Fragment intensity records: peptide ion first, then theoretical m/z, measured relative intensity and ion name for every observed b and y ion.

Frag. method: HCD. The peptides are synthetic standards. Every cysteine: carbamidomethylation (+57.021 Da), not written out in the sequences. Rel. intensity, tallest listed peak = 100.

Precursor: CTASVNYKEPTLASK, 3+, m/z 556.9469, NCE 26
147.113=3 y_1
234.145=7 y_2
262.086=17 b_2
305.182=3 y_3
308.687=4 y_6^2+
333.123=4 b_3
418.266=1 y_4
420.155=2 b_4
437.256=3 y_8^2+
518.787=4 y_9^2+
527.237=3 b_9^2+
575.809=11 y_10^2+
616.366=21 y_6
625.343=9 y_11^2+
633.266=2 b_6
668.859=33 y_12^2+
704.378=100 y_13^2+
745.409=12 y_7
754.901=25 y_14^2+
796.329=1 b_7
873.504=5 y_8
1036.567=2 y_9
1150.610=2 y_10

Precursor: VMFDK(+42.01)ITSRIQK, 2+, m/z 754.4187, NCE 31
147.113=25 y_1
231.116=56 b_2
508.317=15 y_8^2+
560.795=8 b_9^2+
565.830=25 y_9^2+
631.389=28 y_5
639.364=90 y_10^2+
663.317=9 b_5
704.884=49 y_11^2+
732.436=100 y_6
845.520=77 y_7
1015.626=44 y_8
1120.582=14 b_9
1130.653=65 y_9
1233.666=24 b_10
1277.721=76 y_10

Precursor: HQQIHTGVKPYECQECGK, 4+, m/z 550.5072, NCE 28
147.113=19 y_1
204.134=25 y_2
266.125=12 b_2
322.667=75 b_5^2+
364.165=31 y_3
373.191=19 b_6^2+
391.152=6 y_6^2+
394.183=19 b_3
401.701=6 b_7^2+
430.563=6 b_11^3+
451.236=19 b_8^2+
473.577=12 b_12^3+
493.208=12 y_4
507.267=69 b_4
519.234=12 y_13^3+
526.921=12 b_13^3+
564.920=19 y_14^3+
569.607=19 b_14^3+
585.731=19 y_9^2+
612.621=25 b_15^3+
621.266=19 y_5
644.326=12 b_5
649.779=19 y_10^2+
687.988=19 y_17^3+
709.862=12 b_12^2+
727.824=44 y_12^2+
778.348=100 y_13^2+
781.297=50 y_6
789.878=12 b_13^2+
846.877=12 y_14^2+
853.907=6 b_14^2+
910.339=19 y_7
918.428=12 b_15^2+
1073.403=6 y_8
1170.455=31 y_9

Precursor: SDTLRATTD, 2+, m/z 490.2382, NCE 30
134.045=50 y_1
203.066=62 b_2
235.092=58 y_2
304.114=16 b_3
389.209=11 y_7^2+
563.278=43 y_5
573.299=19 b_5
676.362=44 y_6
745.384=45 b_7
777.410=100 y_7
846.432=20 b_8
892.437=13 y_8

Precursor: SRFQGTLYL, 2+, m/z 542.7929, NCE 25
132.102=15 y_1
295.165=42 y_2
339.172=2 b_6^2+
395.714=8 b_7^2+
408.249=2 y_3
477.246=9 b_8^2+
519.267=5 b_4
576.289=1 b_5
677.337=13 b_6
790.421=100 b_7
953.484=37 b_8

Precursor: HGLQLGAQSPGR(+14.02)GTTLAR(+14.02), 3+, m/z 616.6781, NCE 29
189.135=9 y_1
195.088=44 b_2
308.172=17 b_3
436.230=14 b_4
478.785=3 y_9^2+
522.301=5 y_10^2+
549.314=12 b_5
586.331=6 y_11^2+
606.336=3 b_6
608.831=1 b_12^2+
621.849=5 y_12^2+
632.373=5 y_6
650.360=58 y_13^2+
677.373=3 b_7
706.902=38 y_14^2+
770.931=51 y_15^2+
794.931=3 b_16^2+
805.432=3 b_8
827.473=55 y_16^2+
830.450=6 b_17^2+
855.984=100 y_17^2+